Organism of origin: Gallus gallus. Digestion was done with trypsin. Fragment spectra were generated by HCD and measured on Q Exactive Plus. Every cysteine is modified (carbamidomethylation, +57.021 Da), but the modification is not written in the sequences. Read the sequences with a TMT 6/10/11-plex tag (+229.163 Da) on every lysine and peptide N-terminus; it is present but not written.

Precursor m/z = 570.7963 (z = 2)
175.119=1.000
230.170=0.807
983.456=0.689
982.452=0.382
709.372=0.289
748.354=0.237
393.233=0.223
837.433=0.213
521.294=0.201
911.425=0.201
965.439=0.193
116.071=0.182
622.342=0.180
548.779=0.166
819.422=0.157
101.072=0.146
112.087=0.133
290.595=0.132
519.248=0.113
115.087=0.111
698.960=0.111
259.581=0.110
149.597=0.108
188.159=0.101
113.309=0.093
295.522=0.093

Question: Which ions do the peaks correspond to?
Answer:
175.119: y1 +R
519.248: y4 +SQE
748.354: y6 +QT
393.233: b1 +Y
521.294: b2 +Q
622.342: b3 +T
709.372: b4 +S
837.433: b5 +Q
819.422: b5-18
101.072: immonium Q
112.087: immonium R-17
230.170: cleaved tag

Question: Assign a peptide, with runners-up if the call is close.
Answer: YQTSQER (99%)

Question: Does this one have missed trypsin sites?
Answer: Zero.